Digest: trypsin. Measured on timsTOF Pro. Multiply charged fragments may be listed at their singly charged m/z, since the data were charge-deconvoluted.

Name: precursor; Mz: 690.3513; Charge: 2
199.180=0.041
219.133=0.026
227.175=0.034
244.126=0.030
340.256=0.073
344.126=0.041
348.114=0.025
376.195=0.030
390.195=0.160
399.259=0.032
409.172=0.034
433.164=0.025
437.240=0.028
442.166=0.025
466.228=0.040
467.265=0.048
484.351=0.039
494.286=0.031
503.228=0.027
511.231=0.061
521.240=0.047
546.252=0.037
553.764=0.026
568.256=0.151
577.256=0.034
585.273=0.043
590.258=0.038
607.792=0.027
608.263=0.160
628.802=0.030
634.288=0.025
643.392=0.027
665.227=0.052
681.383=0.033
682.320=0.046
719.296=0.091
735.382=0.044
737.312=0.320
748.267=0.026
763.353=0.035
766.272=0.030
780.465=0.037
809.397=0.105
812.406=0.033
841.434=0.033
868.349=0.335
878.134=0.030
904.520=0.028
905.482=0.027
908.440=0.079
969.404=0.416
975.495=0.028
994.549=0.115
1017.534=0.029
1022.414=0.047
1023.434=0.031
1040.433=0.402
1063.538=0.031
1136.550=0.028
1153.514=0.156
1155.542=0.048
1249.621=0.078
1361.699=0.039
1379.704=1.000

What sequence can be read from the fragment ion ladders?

Precursor m/z 690.3513 at 2+ works out to 1378.688 Da neutral mass.

With water plus a proton (19.018) as the starting point, the y ladder from the C-terminus reads:
y? 390.195: +371.177 = residues left unassigned
y? 521.240: +131.045 = M
y? 608.263: +87.023 = S
y? 737.312: +129.049 = E
y? 868.349: +131.037 = M
y? 969.404: +101.055 = T
y? 1040.433: +71.029 = A
y? 1153.514: +113.081 = L/I
Last y -> MH+ (whole peptide): 226.18 = tentatively L/I + L/I

b ladder, read from the N-terminal end, beginning with a proton (1.007):
b2 227.175: +226.168 = tentatively L/I + L/I
b3 340.256: +113.081 = L/I
b? 643.392: +303.136 = tentatively M(+15.99) + R, order unknown

These singly charged ions give only part of the sequence: <226.168>LATMESM<371.177>. Leu and Ile weigh the same, so both are written L.

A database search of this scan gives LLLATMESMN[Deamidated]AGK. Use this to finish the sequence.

226.168: LL, 226.168 by calculation
371.177: N[Deamidated]AGK, 371.180 by calculation
Calculated mass 1378.684 Da; observed 1378.688 Da.

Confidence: 95%
Fragment matches: 199.18: a(2), 227.18: b(2), 340.26: b(3), 390.20: y(4), 399.26: internal-LLAT, 521.24: y(5), 568.26: y(11)-H2O++, 577.26: y(11)++, 590.26: y(6)-H2O, 608.26: y(6), 643.39: b(6), 719.30: y(7)-H2O, 737.31: y(7), 841.43: b(8)-H2O, 868.35: y(8), 969.40: y(9), 1022.41: y(10)-H2O, 1040.43: y(10), 1153.51: y(11)